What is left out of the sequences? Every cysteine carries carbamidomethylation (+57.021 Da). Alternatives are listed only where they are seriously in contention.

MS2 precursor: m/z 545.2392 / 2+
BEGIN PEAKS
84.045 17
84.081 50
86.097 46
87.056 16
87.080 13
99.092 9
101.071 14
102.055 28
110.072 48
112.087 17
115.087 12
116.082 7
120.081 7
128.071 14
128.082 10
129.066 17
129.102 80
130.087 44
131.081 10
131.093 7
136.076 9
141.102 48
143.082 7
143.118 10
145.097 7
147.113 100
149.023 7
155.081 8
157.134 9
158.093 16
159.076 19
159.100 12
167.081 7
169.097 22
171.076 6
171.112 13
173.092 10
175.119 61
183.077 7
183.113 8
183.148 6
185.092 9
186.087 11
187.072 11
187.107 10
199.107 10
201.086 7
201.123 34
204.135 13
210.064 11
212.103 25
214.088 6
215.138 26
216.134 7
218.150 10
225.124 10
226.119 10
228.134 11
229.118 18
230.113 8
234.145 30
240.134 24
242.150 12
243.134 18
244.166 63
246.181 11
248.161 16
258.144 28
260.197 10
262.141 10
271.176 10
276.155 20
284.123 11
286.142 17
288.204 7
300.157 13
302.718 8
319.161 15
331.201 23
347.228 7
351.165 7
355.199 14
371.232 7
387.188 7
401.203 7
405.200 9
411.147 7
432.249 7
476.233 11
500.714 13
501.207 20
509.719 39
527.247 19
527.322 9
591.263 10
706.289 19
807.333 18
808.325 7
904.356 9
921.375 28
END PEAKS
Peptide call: APNTDDAEEK, almost certain, 99%
Modifications: none | Elemental formula: C43H68N12O21 | Error: +1.5 ppm | Share of listed intensity explained: 37% | Source protein: Endoribonuclease dcr-1 (dcr-1, P34529) | Organism: Caenorhabditis elegans | Order not fixed by the main ion series: none
Annotation:
imm(E-H2O)	84.05
imm(K-NH3)	84.08
imm(N)	87.06
imm(E)	102.06
y1-H2O	129.10
y1-NH3	130.09
a2	141.10
y1	147.11
b2	169.10
y2-H2O	258.14
y2	276.16
y3-H2O	387.19
y3	405.20
y4	476.23
y9-H2O 2+	500.71
y9-NH3 2+	501.21
y9 2+	509.72
y5	591.26
y6	706.29
y7	807.33
y8-NH3	904.36
y8	921.38

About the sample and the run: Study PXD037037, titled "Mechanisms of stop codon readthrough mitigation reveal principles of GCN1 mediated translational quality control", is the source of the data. Species listed for the study: Caenorhabditis elegans and Homo sapiens. Protease: trypsin. Measured on Q Exactive HF (HCD).